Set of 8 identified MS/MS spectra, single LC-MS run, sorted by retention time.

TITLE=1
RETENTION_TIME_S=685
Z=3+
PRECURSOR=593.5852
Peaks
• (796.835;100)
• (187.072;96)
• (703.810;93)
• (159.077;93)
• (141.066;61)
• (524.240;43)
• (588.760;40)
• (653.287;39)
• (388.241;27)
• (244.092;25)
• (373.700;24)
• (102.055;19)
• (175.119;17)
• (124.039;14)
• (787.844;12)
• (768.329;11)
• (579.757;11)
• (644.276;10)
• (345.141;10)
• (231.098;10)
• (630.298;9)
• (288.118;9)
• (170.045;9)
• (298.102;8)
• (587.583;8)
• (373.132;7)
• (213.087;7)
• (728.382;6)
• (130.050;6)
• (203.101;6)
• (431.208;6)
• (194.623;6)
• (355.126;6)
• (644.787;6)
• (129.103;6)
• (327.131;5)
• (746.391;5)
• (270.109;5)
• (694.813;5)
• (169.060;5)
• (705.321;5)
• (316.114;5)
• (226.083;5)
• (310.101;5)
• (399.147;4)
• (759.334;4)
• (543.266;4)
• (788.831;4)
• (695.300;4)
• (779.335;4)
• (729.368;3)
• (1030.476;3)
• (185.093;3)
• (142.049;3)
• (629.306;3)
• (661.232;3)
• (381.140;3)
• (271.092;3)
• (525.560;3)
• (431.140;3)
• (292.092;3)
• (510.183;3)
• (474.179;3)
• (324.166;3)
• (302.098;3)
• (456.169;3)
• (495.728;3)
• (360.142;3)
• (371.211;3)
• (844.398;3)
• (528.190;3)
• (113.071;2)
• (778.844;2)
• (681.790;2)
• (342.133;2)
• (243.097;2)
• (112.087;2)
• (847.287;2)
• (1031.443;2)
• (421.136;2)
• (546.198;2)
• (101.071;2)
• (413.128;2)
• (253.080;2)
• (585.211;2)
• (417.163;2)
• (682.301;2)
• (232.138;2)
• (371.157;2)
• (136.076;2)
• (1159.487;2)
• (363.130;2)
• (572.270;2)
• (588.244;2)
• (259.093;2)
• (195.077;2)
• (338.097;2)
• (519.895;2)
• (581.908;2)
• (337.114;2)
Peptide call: GEGETEEGEDVSGDGRR
Posterior probability: 0.99
Chemical formula: C67H107N23O34
Calculated monoisotopic mass: 1777.7351 Da
Share of listed intensity explained: 80%
Fragment annotation: [(175.119, "y_1"), (388.241, "y_3"), (194.623, "y_3^2"), (324.166, "y_6^2"), (746.391, "y_7"), (373.700, "y_7^2"), (431.208, "y_8^2"), (495.728, "y_9^2"), (524.240, "y_10^2"), (588.760, "y_11^2"), (653.287, "y_12^2"), (703.810, "y_13^2"), (768.329, "y_14^2"), (796.835, "y_15^2"), (187.072, "b_2"), (244.092, "b_3"), (373.132, "b_4"), (474.179, "b_5"), (371.211, "y_3-NH3"), (543.266, "y_5-NH3"), (629.306, "y_6-H2O"), (630.298, "y_6-NH3"), (728.382, "y_7-H2O"), (729.368, "y_7-NH3"), (844.398, "y_8-NH3"), (1159.487, "y_11-NH3"), (579.757, "y_11-H2O^2"), (644.276, "y_12-H2O^2"), (694.813, "y_13-H2O^2"), (695.300, "y_13-NH3^2"), (759.334, "y_14-H2O^2"), (787.844, "y_15-H2O^2"), (169.060, "b_2-H2O"), (226.083, "b_3-H2O"), (355.126, "b_4-H2O"), (456.169, "b_5-H2O"), (585.211, "b_6-H2O"), (159.077, "a_2"), (345.141, "a_4"), (587.583, "p-H2O^3"), (203.101, "int ET-CO"), (213.087, "int ET-H2O"), (231.098, "int ET"), (259.093, "int EE"), (270.109, "int GET-H2O"), (288.118, "int GET"), (298.102, "int EGE-H2O"), (302.098, "int GED"), (316.114, "int EGE"), (417.163, "int EGET"), (431.140, "int EGED"), (102.055, "immonium E"), (112.087, "immonium R-NH3")]

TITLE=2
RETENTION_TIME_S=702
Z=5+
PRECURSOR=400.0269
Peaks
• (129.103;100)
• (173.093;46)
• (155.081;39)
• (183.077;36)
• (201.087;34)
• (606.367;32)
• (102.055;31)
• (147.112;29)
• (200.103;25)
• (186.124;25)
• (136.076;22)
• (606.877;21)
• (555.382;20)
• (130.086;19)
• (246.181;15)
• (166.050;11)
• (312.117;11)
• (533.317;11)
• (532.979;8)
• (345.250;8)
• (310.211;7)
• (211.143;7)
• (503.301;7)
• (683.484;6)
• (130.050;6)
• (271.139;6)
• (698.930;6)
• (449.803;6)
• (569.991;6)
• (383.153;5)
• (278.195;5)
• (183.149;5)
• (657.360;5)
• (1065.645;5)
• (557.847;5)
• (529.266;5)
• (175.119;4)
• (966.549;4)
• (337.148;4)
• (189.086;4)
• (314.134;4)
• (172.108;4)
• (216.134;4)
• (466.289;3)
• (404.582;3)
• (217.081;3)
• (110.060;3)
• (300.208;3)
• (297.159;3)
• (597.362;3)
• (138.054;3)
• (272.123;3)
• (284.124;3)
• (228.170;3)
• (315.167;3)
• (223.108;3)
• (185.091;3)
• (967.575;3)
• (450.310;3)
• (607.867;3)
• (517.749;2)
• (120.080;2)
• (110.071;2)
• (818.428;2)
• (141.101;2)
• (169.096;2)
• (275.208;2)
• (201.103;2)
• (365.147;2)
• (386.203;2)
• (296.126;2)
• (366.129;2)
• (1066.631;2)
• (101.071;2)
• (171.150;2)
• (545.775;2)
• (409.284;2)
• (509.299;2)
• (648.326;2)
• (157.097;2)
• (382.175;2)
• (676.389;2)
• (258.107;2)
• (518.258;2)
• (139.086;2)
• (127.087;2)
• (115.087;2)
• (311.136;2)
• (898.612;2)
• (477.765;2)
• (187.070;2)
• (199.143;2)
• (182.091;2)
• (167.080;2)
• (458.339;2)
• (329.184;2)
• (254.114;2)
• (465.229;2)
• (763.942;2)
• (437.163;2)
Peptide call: AQAEAEGKPSESKKPIVVK
Posterior probability: 0.99
Chemical formula: C87H150N24O29
Calculated monoisotopic mass: 1995.1001 Da
Share of listed intensity explained: 56%
Fragment annotation: [(147.112, "y_1"), (246.181, "y_2"), (345.250, "y_3"), (458.339, "y_4"), (555.382, "y_5"), (278.195, "y_5^2"), (683.484, "y_6"), (898.612, "y_8"), (449.803, "y_8^2"), (300.208, "y_8^3"), (557.847, "y_10^2"), (606.367, "y_11^2"), (404.582, "y_11^3"), (698.930, "y_13^2"), (466.289, "y_13^3"), (509.299, "y_14^3"), (532.979, "y_15^3"), (200.103, "b_2"), (271.139, "b_3"), (129.103, "y_1-H2O"), (130.086, "y_1-NH3"), (228.170, "y_2-H2O"), (597.362, "y_11-H2O^2"), (182.091, "b_2-H2O"), (183.077, "b_2-NH3"), (254.114, "b_3-NH3"), (382.175, "b_4-H2O"), (383.153, "b_4-NH3"), (648.326, "b_13-H2O^2"), (172.108, "a_2"), (258.107, "int AEG"), (272.123, "int AEA"), (296.126, "int PSE-H2O"), (310.211, "int PIV"), (314.134, "int PSE"), (315.167, "int EGK"), (386.203, "int AEGK"), (409.284, "int PIVV"), (529.266, "int PSESK"), (657.360, "int PSESKK"), (101.071, "immonium Q"), (102.055, "immonium E"), (533.317, "y_15^3 M+1")]

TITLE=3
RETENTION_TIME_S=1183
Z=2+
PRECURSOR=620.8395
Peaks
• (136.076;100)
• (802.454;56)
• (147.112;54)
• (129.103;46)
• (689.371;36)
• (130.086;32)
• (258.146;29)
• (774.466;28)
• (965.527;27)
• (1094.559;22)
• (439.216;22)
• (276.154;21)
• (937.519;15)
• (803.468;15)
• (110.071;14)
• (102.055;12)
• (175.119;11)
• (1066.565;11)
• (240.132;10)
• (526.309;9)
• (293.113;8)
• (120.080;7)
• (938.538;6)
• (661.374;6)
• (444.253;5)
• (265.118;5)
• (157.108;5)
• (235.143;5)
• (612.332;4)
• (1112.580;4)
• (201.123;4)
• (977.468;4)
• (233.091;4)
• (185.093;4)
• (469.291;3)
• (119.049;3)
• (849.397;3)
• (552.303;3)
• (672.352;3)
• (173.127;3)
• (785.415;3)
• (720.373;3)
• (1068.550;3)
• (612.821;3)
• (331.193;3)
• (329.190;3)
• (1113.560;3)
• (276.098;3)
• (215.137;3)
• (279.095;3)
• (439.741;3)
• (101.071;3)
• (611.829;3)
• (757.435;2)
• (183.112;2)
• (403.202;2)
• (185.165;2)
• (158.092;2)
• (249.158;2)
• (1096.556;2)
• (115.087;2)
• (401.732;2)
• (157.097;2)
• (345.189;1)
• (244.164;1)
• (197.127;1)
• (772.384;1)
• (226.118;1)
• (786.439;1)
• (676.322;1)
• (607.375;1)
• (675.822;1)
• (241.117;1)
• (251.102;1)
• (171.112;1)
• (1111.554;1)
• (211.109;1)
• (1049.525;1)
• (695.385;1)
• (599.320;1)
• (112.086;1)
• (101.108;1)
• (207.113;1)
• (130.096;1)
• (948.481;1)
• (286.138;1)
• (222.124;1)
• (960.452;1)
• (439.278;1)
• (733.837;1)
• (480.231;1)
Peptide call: RQALGYIYEK
Posterior probability: 0.99
Chemical formula: C57H89N15O16
Calculated monoisotopic mass: 1239.6612 Da
Share of listed intensity explained: 71%
Fragment annotation: [(147.112, "y_1"), (276.154, "y_2"), (439.216, "y_3"), (552.303, "y_4"), (772.384, "y_6"), (469.291, "b_4"), (526.309, "b_5"), (689.371, "b_6"), (345.189, "b_6^2"), (802.454, "b_7"), (401.732, "b_7^2"), (965.527, "b_8"), (1094.559, "b_9"), (129.103, "y_1-H2O"), (130.086, "y_1-NH3"), (258.146, "y_2-H2O"), (1066.565, "y_9-H2O"), (672.352, "b_6-NH3"), (948.481, "b_8-NH3"), (661.374, "a_6"), (937.519, "a_8"), (611.829, "p-H2O^2"), (171.112, "int LG"), (265.118, "int YE-CO"), (293.113, "int YE"), (101.071, "immonium Q"), (101.108, "immonium K"), (102.055, "immonium E"), (112.086, "immonium R-NH3"), (136.076, "immonium Y")]

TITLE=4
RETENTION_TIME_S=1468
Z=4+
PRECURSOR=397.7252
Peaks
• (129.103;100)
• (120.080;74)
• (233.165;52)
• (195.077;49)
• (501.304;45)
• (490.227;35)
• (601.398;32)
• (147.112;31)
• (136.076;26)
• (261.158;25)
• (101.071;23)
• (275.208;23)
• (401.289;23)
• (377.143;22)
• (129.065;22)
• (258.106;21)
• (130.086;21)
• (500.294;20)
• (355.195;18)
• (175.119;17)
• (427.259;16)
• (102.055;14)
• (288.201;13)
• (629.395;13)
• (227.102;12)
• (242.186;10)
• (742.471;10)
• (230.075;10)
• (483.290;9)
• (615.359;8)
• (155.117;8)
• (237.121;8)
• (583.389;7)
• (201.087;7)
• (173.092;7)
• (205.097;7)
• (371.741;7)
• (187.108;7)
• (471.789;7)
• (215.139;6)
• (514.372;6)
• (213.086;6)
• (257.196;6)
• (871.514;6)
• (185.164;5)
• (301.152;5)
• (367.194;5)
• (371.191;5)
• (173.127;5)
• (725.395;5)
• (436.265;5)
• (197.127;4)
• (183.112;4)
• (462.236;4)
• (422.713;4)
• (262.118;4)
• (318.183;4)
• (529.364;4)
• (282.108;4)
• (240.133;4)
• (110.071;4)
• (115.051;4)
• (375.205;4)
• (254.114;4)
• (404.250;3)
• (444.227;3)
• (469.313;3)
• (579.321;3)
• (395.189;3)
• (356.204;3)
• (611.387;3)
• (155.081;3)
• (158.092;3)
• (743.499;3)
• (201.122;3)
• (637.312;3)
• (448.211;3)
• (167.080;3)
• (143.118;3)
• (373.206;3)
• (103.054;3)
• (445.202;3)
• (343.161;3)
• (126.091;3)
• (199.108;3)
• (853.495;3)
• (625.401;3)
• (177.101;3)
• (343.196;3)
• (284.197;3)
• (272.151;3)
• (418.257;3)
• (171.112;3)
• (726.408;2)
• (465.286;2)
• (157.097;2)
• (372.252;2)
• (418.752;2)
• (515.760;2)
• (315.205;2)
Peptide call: LFGGDVGAELKPEKK
Posterior probability: 0.99
Chemical formula: C72H118N18O22
Calculated monoisotopic mass: 1586.8668 Da
Share of listed intensity explained: 57%
Fragment annotation: [(147.112, "y_1"), (275.208, "y_2"), (404.250, "y_3"), (501.304, "y_4"), (629.395, "y_5"), (315.205, "y_5^2"), (742.471, "y_6"), (371.741, "y_6^2"), (871.514, "y_7"), (436.265, "y_7^2"), (471.789, "y_8^2"), (500.294, "y_9^2"), (261.158, "b_2"), (318.183, "b_3"), (375.205, "b_4"), (490.227, "b_5"), (129.103, "y_1-H2O"), (130.086, "y_1-NH3"), (257.196, "y_2-H2O"), (483.290, "y_4-H2O"), (611.387, "y_5-H2O"), (427.259, "y_7-H2O^2"), (233.165, "a_2"), (462.236, "a_5"), (230.075, "int GGD"), (258.106, "int GAE"), (262.118, "int FGG"), (343.161, "int DVGA"), (355.195, "int KPE"), (371.191, "int GAEL"), (377.143, "int FGGD"), (102.055, "immonium E"), (120.080, "immonium F")]

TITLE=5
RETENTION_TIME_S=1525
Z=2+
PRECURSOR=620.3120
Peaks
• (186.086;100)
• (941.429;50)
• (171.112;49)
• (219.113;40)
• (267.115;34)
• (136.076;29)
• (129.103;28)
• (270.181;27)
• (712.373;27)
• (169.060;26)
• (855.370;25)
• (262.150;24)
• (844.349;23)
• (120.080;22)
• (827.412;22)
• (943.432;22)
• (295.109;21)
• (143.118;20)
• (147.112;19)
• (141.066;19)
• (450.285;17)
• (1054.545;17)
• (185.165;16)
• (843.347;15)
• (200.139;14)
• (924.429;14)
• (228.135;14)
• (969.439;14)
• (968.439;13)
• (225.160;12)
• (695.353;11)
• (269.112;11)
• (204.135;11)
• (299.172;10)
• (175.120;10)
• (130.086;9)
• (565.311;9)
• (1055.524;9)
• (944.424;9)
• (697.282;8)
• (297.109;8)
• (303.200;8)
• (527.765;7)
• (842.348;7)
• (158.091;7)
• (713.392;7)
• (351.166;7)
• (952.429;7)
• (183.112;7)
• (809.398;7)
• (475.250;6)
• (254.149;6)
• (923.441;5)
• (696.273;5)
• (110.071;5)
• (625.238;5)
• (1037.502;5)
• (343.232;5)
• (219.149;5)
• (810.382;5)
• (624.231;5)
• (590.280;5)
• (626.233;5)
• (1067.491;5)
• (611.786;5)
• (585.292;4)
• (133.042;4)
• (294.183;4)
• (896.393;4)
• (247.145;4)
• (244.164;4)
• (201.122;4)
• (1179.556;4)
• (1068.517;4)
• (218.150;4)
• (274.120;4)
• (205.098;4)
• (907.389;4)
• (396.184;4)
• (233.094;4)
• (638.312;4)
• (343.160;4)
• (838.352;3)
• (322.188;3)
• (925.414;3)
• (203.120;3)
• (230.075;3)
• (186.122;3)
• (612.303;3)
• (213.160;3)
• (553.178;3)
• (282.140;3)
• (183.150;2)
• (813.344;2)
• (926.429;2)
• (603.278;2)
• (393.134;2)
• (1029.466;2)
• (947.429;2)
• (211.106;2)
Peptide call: ANLNDFDRFK
Posterior probability: 0.99
Chemical formula: C55H82N16O17
Calculated monoisotopic mass: 1238.6044 Da
Share of listed intensity explained: 39%
Fragment annotation: [(147.112, "y_1"), (294.183, "y_2"), (450.285, "y_3"), (565.311, "y_4"), (712.373, "y_5"), (827.412, "y_6"), (941.429, "y_7"), (1054.545, "y_8"), (527.765, "y_8^2"), (186.086, "b_2"), (299.172, "b_3"), (129.103, "y_1-H2O"), (130.086, "y_1-NH3"), (695.353, "y_5-NH3"), (809.398, "y_6-H2O"), (810.382, "y_6-NH3"), (923.441, "y_7-H2O"), (924.429, "y_7-NH3"), (1037.502, "y_8-NH3"), (169.060, "b_2-NH3"), (282.140, "b_3-NH3"), (396.184, "b_4-NH3"), (158.091, "a_2"), (611.786, "p-NH3^2"), (343.160, "int LND"), (120.080, "immonium F")]

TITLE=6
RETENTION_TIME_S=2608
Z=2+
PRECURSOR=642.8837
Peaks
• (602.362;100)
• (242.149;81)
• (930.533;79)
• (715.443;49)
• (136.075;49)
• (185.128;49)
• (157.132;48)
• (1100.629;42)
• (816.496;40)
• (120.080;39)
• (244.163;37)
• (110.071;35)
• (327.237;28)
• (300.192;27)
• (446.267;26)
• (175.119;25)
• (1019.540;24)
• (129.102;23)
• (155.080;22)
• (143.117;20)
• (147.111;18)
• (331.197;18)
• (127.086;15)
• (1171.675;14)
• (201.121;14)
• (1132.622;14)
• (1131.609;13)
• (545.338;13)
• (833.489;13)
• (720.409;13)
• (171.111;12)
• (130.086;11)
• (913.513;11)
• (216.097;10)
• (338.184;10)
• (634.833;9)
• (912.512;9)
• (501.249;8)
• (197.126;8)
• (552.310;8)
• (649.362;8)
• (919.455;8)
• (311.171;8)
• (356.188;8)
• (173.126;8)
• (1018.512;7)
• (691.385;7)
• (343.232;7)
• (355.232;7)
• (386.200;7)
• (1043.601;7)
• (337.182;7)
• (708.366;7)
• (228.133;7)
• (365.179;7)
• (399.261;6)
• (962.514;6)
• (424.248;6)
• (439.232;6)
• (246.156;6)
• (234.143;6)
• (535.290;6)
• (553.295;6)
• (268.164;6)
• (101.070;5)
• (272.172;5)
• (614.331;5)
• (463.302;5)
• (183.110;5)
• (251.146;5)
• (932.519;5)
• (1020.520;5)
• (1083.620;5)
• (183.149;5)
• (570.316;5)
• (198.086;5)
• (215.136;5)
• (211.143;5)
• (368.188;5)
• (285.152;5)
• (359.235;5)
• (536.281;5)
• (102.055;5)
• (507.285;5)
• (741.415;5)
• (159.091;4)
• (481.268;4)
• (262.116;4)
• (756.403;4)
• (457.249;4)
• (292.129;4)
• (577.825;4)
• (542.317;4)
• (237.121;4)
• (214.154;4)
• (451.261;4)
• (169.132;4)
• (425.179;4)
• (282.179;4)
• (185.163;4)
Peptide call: IAGLNTLGVSLAR
Posterior probability: 0.99
Chemical formula: C56H101N17O17
Calculated monoisotopic mass: 1283.7561 Da
Share of listed intensity explained: 57%
Source protein: Germin-like protein subfamily 2 member 4 (GLP10, Q9M263)
Fragment annotation: [(175.119, "y_1"), (246.156, "y_2"), (359.235, "y_3"), (446.267, "y_4"), (545.338, "y_5"), (602.362, "y_6"), (715.443, "y_7"), (816.496, "y_8"), (930.533, "y_9"), (1043.601, "y_10"), (1100.629, "y_11"), (1171.675, "y_12"), (185.128, "b_2"), (242.149, "b_3"), (355.232, "b_4"), (570.316, "b_6"), (912.512, "y_9-H2O"), (913.513, "y_9-NH3"), (1083.620, "y_11-NH3"), (542.317, "y_11-NH3^2"), (577.825, "y_12-NH3^2"), (451.261, "b_5-H2O"), (552.310, "b_6-H2O"), (553.295, "b_6-NH3"), (157.132, "a_2"), (214.154, "a_3"), (327.237, "a_4"), (143.117, "int GL-CO"), (171.111, "int GL"), (173.126, "int SL-CO"), (183.110, "int SL-H2O"), (198.086, "int NT-H2O"), (201.121, "int SL"), (216.097, "int NT"), (228.133, "int LN"), (282.179, "int VSL-H2O"), (285.152, "int GLN"), (300.192, "int VSL"), (386.200, "int GLNT")]
Looks chimeric with: GPLGELALTYPR, 2+, precursor 643.86. Ions: b_2 155.080, b_3 268.164, y_2 272.172, y_4 536.281, y_5 649.362, y_7 833.489

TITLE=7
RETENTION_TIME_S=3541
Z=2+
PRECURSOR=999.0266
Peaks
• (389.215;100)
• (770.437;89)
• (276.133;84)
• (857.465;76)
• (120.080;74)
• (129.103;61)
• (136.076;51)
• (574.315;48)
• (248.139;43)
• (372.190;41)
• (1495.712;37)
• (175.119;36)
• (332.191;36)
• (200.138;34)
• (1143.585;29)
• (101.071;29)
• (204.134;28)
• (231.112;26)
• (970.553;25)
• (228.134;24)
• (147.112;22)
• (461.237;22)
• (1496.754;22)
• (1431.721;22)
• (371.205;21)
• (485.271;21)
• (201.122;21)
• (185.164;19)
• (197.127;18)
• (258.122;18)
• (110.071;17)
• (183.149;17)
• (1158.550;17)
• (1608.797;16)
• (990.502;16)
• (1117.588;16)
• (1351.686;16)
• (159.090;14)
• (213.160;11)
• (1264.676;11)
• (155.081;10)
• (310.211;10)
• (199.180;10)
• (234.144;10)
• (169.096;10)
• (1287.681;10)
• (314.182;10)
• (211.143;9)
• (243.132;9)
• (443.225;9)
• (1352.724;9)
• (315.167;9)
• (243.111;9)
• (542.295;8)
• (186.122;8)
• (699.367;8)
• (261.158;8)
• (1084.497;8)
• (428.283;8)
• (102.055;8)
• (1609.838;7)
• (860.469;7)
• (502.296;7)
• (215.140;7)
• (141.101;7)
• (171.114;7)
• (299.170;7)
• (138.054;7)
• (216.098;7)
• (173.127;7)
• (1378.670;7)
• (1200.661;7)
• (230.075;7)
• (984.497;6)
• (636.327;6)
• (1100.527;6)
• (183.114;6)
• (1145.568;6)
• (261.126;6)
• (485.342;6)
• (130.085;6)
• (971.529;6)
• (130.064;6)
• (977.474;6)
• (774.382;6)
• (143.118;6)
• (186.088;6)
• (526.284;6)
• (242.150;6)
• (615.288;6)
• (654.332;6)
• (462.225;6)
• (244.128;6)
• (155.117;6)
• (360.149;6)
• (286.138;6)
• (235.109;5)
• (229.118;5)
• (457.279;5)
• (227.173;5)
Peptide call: QFLLGSSFM(ox)ISPVLEQGK
Posterior probability: 0.99
Chemical formula: C91H145N21O27S
Calculated monoisotopic mass: 1996.0339 Da
Share of listed intensity explained: 64%
Source protein: Alpha-xylosidase 1 (XYL1, Q9S7Y7)
Fragment annotation: [(147.112, "y_1"), (204.134, "y_2"), (332.191, "y_3"), (461.237, "y_4"), (574.315, "y_5"), (770.437, "y_7"), (857.465, "y_8"), (970.553, "y_9"), (1117.588, "y_10"), (1351.686, "y_12"), (276.133, "b_2"), (389.215, "b_3"), (502.296, "b_4"), (129.103, "y_1-H2O"), (130.085, "y_1-NH3"), (186.122, "y_2-H2O"), (314.182, "y_3-H2O"), (315.167, "y_3-NH3"), (443.225, "y_4-H2O"), (1200.661, "y_11-CH4SO"), (1287.681, "y_12-CH4SO"), (258.122, "b_2-H2O"), (371.205, "b_3-H2O"), (372.190, "b_3-NH3"), (485.271, "b_4-NH3"), (542.295, "b_5-NH3"), (101.071, "a_1"), (248.139, "a_2"), (990.502, "p-NH3^2"), (143.118, "int LG-CO"), (171.114, "int LG"), (173.127, "int IS-CO"), (185.164, "int VL-CO"), (186.088, "int QG"), (197.127, "int PV"), (199.180, "int LL-CO"), (201.122, "int IS"), (213.160, "int VL"), (215.140, "int LE-CO"), (227.173, "int LL"), (235.109, "int SF"), (243.132, "int LE"), (261.126, "int M(ox)I"), (261.158, "int FL"), (310.211, "int PVL"), (102.055, "immonium E"), (120.080, "immonium F")]

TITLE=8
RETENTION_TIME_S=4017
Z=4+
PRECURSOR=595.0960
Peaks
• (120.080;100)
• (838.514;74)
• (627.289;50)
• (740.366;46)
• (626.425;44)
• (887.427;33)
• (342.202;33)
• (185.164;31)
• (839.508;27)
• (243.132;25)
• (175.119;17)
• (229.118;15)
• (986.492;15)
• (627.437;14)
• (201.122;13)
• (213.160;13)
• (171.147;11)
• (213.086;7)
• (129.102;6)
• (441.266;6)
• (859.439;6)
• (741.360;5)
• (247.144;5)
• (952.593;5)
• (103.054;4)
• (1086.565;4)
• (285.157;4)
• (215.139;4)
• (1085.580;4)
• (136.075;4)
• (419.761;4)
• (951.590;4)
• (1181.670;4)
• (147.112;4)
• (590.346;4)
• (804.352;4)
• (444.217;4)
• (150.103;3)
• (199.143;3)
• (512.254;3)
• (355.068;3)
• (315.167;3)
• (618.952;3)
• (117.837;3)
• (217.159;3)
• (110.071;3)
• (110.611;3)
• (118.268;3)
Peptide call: RGGSPGDLFVVIEVIPDPILKR
Posterior probability: 0.90
Chemical formula: C109H181N29O30
Calculated monoisotopic mass: 2376.3529 Da
Share of listed intensity explained: 83%
Fragment annotation: [(175.119, "y_1"), (626.425, "y_5"), (838.514, "y_7"), (419.761, "y_7^2"), (951.590, "y_8"), (512.254, "b_6"), (627.289, "b_7"), (740.366, "b_8"), (887.427, "b_9"), (444.217, "b_9^2"), (986.492, "b_10"), (1085.580, "b_11"), (859.439, "a_9"), (171.147, "int VV-CO"), (185.164, "int VI-CO"), (199.143, "int VV"), (201.122, "int DL-CO"), (213.086, "int PD"), (213.160, "int VI"), (215.139, "int IE-CO"), (229.118, "int DL"), (243.132, "int IE"), (247.144, "int FV"), (342.202, "int VIE"), (441.266, "int VVIE"), (120.080, "immonium F")]

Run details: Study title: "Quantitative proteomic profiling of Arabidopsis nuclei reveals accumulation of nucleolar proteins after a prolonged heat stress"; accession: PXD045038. The sample was taken from Arabidopsis thaliana. The sample: strain: Col-0; material: seedling nuclei; time: 15-day-old seedlings; medium: MS medium with 1% sucrose; extract: nuclear protein extract. Proteins were digested with trypsin. Instrument used: Q Exactive Plus.